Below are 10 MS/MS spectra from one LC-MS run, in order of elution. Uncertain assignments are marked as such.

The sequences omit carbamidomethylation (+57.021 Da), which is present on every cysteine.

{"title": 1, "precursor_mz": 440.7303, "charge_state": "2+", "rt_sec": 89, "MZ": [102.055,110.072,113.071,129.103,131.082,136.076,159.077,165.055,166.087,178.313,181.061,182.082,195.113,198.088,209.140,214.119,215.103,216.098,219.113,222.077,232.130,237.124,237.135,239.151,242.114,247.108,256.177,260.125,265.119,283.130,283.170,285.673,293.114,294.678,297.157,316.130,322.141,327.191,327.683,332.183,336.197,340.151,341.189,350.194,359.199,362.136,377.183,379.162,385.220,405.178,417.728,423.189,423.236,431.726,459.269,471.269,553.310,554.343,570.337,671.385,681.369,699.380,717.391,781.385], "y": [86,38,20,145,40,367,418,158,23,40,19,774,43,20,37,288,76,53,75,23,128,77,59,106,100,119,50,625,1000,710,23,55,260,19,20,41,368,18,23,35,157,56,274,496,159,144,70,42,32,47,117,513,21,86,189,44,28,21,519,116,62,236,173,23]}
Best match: VREGKEY [0.99]
Chemical formula: C38H61N11O13
Ion assignments: 182.08 y1 | 781.39 y6 | 256.18 b2 | 385.22 b3 | 570.34 b5 | 285.67 b5++ | 699.38 b6 | 350.19 b6++ | 293.11 y2-H2O | 239.15 b2-NH3 | 553.31 b5-NH3 | 681.37 b6-H2O | 341.19 b6-H2O++ | 671.39 a6 | 431.73 prec-H2O++ | 471.27 int(REGK) | 102.06 immonium E | 136.08 immonium Y

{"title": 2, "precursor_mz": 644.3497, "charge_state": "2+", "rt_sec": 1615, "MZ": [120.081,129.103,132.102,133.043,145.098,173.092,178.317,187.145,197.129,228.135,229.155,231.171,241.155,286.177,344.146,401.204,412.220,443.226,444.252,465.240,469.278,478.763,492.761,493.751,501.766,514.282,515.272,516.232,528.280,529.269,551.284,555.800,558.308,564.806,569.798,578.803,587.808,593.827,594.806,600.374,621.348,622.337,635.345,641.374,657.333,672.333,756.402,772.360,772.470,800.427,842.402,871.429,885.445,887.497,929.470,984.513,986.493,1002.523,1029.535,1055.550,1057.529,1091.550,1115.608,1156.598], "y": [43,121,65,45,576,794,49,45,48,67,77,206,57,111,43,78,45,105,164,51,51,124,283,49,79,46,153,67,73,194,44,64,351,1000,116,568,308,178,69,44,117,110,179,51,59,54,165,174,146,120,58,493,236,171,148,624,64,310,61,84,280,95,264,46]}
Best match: TALDDRKEGAVL [0.99]
Chemical formula: C54H94N16O20
Ion assignments: 132.10 y1 | 231.17 y2 | 772.47 y7 | 887.50 y8 | 444.25 y8++ | 1002.52 y9 | 501.77 y9++ | 1115.61 y10 | 558.31 y10++ | 593.83 y11++ | 173.09 b2 | 286.18 b3 | 401.20 b4 | 516.23 b5 | 672.33 b6 | 800.43 b7 | 929.47 b8 | 465.24 b8++ | 986.49 b9 | 493.75 b9++ | 1057.53 b10 | 529.27 b10++ | 1156.60 b11 | 578.80 b11++ | 984.51 y9-H2O | 492.76 y9-H2O++ | 569.80 b11-H2O++ | 145.10 a2 | 1029.54 a10 | 635.35 prec-H2O++ | 228.14 int(GAV) | 344.15 int(LDD)

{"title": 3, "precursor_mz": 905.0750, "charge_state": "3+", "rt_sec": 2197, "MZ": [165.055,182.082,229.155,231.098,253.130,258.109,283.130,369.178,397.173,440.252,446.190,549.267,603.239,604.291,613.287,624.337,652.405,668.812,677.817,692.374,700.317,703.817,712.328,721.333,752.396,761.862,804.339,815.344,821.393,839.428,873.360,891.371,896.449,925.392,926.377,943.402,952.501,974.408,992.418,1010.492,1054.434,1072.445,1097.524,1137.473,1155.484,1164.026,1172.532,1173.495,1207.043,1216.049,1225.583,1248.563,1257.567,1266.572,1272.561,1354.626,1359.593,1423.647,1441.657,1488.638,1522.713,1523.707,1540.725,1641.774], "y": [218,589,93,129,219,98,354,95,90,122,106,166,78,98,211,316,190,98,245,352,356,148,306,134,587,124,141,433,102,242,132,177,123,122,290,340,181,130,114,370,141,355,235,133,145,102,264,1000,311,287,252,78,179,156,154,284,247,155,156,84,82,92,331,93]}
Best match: KVDN[-17.0265]ALQSGNSQESVTEQDSKDSTY [0.65]
Ion assignments: 182.08 y1 | 283.13 y2 | 613.29 y5 | 700.32 y6 | 815.34 y7 | 943.40 y8 | 1072.45 y9 | 1173.50 y10 | 1272.56 y11 | 1359.59 y12 | 1488.64 y13 | 624.34 b6 | 752.40 b7 | 839.43 b8 | 896.45 b9 | 1010.49 b10 | 1097.52 b11 | 549.27 b11++ | 1225.58 b12 | 1354.63 b13 | 677.82 b13++ | 1441.66 b14 | 721.33 b14++ | 1540.73 b15 | 1641.77 b16 | 821.39 b16++ | 1172.53 b22++ | 1216.05 b23++ | 1266.57 b24++ | 925.39 y8-H2O | 926.38 y8-NH3 | 1054.43 y9-H2O | 1155.48 y10-H2O | 604.29 b12-H2O++ | 668.81 b13-H2O++ | 1423.65 b14-H2O | 712.33 b14-H2O++ | 1522.71 b15-H2O | 1523.71 b15-NH3 | 761.86 b15-H2O++ | 1164.03 b22-NH3++ | 1207.04 b23-H2O++ | 1257.57 b24-H2O++ | 231.10 int(TE) | 258.11 int(QE) | 397.17 int(DN[-17.0265]AL) | 446.19 int(DSKD)

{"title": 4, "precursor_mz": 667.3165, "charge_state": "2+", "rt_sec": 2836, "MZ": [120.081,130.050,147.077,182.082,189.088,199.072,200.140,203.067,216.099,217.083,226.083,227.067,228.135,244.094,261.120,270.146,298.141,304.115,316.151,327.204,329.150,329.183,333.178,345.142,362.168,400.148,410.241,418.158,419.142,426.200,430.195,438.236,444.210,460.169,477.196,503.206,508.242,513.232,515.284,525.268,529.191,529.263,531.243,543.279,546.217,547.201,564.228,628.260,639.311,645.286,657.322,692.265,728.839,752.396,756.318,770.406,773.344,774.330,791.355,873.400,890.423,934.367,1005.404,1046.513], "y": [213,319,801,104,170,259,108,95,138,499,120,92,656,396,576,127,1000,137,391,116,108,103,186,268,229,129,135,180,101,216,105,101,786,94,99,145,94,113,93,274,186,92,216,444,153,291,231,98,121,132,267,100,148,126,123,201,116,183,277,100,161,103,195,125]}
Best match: DTVQVGGISDTNQ [0.99]
Chemical formula: C53H88N16O24
Ion assignments: 147.08 y1 | 261.12 y2 | 362.17 y3 | 477.20 y4 | 564.23 y5 | 791.36 y8 | 890.42 y9 | 217.08 b2 | 316.15 b3 | 444.21 b4 | 543.28 b5 | 657.32 b7 | 770.41 b8 | 130.05 y1-NH3 | 244.09 y2-NH3 | 345.14 y3-NH3 | 460.17 y4-NH3 | 546.22 y5-H2O | 547.20 y5-NH3 | 773.34 y8-H2O | 774.33 y8-NH3 | 873.40 y9-NH3 | 199.07 b2-H2O | 298.14 b3-H2O | 426.20 b4-H2O | 525.27 b5-H2O | 639.31 b7-H2O | 752.40 b8-H2O | 189.09 a2 | 515.28 a5 | 200.14 int(VQ-CO) | 203.07 int(SD) | 216.10 int(TN) | 228.14 int(VQ) | 304.12 int(SDT) | 327.20 int(VQV) | 329.18 int(TVQ) | 418.16 int(SDTN)

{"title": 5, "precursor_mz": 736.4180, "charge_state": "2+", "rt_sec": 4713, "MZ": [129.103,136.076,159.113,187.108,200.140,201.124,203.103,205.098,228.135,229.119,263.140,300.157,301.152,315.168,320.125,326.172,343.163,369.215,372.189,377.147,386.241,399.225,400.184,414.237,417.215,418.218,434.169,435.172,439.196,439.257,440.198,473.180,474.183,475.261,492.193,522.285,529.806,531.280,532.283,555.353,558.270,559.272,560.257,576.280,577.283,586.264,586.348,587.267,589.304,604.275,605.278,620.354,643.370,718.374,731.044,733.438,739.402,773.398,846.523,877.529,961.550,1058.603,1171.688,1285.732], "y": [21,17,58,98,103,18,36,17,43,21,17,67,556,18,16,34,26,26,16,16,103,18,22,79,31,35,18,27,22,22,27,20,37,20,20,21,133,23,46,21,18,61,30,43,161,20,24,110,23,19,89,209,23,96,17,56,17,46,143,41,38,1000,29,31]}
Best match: SVNIPDLLPGRKY [0.99]
Chemical formula: C67H110N18O19
Ion assignments: 620.35 y5 | 733.44 y6 | 846.52 y7 | 961.55 y8 | 1058.60 y9 | 529.81 y9++ | 1171.69 y10 | 586.35 y10++ | 1285.73 y11 | 643.37 y11++ | 187.11 b2 | 301.15 b3 | 414.24 b4 | 739.40 b7 | 159.11 a2 | 386.24 a4 | 200.14 int(NI-CO) | 201.12 int(DL-CO) | 228.14 int(NI) | 229.12 int(DL) | 326.17 int(IPD) | 439.26 int(IPDL) | 136.08 immonium Y

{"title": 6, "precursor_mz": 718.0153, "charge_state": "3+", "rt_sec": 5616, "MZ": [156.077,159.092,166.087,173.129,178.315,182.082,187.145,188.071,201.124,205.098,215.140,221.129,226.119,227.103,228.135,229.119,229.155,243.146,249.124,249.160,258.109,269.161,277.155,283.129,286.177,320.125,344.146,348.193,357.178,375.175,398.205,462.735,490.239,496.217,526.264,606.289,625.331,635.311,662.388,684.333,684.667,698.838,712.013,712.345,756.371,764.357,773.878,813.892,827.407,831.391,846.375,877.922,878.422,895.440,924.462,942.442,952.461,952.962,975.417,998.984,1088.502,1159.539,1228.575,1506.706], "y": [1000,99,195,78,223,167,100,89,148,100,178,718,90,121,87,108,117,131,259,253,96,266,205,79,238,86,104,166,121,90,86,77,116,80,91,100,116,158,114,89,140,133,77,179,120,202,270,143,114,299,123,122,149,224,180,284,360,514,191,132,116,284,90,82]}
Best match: TFNKDGFRDFPAMVQELH [0.90]
Chemical formula: C97H142N26O28S
Ion assignments: 156.08 y1 | 269.16 y2 | 398.21 y3 | 526.26 y4 | 625.33 y5 | 756.37 y6 | 827.41 y7 | 924.46 y8 | 462.74 y8++ | 773.88 y13++ | 831.39 y14++ | 895.44 y15++ | 952.46 y16++ | 635.31 y16+++ | 684.33 y17+++ | 249.12 b2 | 606.29 b5 | 1228.58 b10 | 698.84 b12++ | 764.36 b13++ | 813.89 b14++ | 877.92 b15++ | 942.44 b16++ | 998.98 b17++ | 221.13 a2 | 712.01 prec-H2O+++ | 712.35 prec-NH3+++ | 205.10 int(GF) | 228.14 int(VQ) | 243.15 int(NK) | 258.11 int(QE) | 320.13 int(DGF) | 357.18 int(VQE) | 684.67 y17+++ M+1 | 878.42 b15++ M+1 | 952.96 y16++ M+1

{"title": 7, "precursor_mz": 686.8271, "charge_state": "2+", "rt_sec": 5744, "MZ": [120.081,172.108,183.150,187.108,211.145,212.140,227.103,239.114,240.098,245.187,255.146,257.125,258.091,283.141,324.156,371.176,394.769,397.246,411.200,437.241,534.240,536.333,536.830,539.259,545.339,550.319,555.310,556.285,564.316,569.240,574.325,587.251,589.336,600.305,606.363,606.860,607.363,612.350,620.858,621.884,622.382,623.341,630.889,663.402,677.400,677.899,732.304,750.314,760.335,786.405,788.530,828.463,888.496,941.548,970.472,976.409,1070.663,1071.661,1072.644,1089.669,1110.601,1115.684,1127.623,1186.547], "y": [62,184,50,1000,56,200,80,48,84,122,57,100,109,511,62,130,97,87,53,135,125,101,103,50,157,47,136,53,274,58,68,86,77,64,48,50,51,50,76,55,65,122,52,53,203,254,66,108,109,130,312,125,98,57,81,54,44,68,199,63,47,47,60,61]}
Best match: SEPCLYPEPLPA [0.90]
Chemical formula: C62H93N13O20S
Ion assignments: 187.11 y2 | 397.25 y4 | 623.34 y6 | 786.41 y7 | 587.25 b5 | 750.31 b6 | 976.41 b8 | 1186.55 b10 | 569.24 b5-H2O | 732.30 b6-H2O | 324.16 int(PEP) | 371.18 int(PCL) | 437.24 int(PEPL) | 534.24 int(PCLY) | 760.34 int(PCLYPE)

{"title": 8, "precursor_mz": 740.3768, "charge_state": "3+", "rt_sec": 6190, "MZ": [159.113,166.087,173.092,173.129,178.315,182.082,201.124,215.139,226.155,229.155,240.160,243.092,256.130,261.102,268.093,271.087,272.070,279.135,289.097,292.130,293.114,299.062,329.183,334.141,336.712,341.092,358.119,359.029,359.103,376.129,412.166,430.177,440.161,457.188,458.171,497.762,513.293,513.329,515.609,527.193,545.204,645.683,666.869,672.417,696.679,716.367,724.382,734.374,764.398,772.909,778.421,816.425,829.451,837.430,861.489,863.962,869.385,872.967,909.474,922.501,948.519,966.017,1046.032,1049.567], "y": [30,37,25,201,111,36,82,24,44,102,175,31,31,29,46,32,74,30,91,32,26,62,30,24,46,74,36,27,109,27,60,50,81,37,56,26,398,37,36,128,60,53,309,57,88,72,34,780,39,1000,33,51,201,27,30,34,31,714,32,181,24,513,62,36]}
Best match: QCSVSLPDTTFPVDRVERL [0.99]
Chemical formula: C95H155N27O32S
Ion assignments: 672.42 y5 | 336.71 y5++ | 666.87 y11++ | 724.38 y12++ | 772.91 y13++ | 829.45 y14++ | 872.97 y15++ | 922.50 y16++ | 966.02 y17++ | 1046.03 y18++ | 289.10 b2 | 376.13 b3 | 764.40 y13-NH3++ | 863.96 y15-H2O++ | 271.09 b2-H2O | 272.07 b2-NH3 | 358.12 b3-H2O | 359.10 b3-NH3 | 457.19 b4-H2O | 458.17 b4-NH3 | 545.20 b5-NH3 | 869.39 b8-H2O | 261.10 a2 | 734.37 prec-H2O+++ | 173.13 int(SL-CO) | 201.12 int(SL)

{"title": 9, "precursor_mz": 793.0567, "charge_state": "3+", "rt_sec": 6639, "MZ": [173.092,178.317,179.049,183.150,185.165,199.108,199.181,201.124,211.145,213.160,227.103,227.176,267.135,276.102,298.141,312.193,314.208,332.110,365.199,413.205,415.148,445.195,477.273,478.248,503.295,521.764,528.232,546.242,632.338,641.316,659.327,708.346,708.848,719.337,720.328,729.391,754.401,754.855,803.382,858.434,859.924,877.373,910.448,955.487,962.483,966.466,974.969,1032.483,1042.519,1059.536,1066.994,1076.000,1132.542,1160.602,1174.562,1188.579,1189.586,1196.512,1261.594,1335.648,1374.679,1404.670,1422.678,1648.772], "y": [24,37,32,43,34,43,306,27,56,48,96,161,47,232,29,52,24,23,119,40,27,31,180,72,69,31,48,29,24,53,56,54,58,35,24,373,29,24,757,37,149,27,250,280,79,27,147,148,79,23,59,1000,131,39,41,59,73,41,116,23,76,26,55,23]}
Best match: none found

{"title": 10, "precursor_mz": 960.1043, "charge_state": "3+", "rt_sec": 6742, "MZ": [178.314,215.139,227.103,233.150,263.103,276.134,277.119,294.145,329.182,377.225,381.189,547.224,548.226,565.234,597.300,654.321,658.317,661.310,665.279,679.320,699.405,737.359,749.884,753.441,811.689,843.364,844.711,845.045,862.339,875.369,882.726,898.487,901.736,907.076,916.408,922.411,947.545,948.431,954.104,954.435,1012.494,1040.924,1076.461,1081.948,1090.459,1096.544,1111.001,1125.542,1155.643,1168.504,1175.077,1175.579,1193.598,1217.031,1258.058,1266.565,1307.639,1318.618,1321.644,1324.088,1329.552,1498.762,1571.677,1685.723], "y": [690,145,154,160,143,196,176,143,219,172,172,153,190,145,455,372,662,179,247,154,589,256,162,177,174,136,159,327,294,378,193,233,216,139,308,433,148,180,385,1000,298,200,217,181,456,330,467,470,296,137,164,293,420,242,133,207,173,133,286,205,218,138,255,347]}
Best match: unassigned

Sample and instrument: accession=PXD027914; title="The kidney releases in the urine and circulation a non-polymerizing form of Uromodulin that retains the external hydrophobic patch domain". Sample origin: Homo sapiens. The sample: method: Orbitrap Fusion Lumos, chymotrypsin digest, EThcD. Peptides were produced with chymotrypsin as the protease. The data were collected using HCD fragmentation.